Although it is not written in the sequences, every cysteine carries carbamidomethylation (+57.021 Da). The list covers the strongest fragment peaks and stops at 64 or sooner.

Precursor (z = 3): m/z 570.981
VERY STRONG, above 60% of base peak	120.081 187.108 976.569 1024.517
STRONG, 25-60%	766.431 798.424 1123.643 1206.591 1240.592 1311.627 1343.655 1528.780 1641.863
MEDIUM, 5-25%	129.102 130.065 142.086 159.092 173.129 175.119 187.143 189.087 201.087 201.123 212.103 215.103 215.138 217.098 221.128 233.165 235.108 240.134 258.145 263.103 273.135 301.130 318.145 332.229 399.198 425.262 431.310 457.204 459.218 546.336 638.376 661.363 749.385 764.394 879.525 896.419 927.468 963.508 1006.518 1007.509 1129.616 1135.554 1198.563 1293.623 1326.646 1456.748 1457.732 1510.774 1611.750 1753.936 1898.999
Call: none found
Measured neutral mass: 1709.921 Da

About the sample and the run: Organism: Candida albicans. Sample conditions: strain: T0; genotype: wild type; material: cells; medium: YPD; time: exponential phase (OD 1.0-1.5). Digestion enzyme: trypsin. The mass spectrometer was Q Exactive.